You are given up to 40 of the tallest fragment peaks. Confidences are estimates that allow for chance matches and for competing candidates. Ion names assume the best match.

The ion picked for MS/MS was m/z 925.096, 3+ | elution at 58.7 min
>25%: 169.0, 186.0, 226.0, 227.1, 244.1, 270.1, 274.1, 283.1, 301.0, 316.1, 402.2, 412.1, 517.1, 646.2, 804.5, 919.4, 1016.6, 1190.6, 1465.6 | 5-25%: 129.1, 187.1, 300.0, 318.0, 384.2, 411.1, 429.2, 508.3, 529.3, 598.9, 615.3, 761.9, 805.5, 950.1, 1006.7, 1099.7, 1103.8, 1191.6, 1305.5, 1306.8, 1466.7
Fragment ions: 402.2 is y3; 517.1 is y4; 804.5 is y7; 919.4 is y8; 1016.6 is y9; 1103.8 is y10; 1190.6 is y11; 1305.5 is y12; 1465.6 is y13; 950.1 is y16 2+; 1006.7 is y17 2+; 1099.7 is y19 2+; 244.1 is b2; 301.0 is b3; 429.2 is b4; 129.1 is y1-H2O; 384.2 is y3-H2O; 226.0 is b2-H2O; 227.1 is b2-NH3; 283.1 is b3-H2O; 411.1 is b4-H2O; 412.1 is b4-NH3; 646.2 is y5 or b6-NH3; 805.5 is y7 iso1; 1191.6 is y11 iso1; 1466.7 is y13 iso1
Hits:
* QDGQFSVLFTK(cam)C(cam)DSSPDSAEDVRK [70%]
* something else [30%]

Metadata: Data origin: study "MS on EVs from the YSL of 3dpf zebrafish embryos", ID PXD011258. Material from Danio rerio was analysed. Proteolytic enzyme: trypsin. Fragmentation by HCD; spectra measured on LTQ Orbitrap. Fragment tolerance: 0.5 m/z.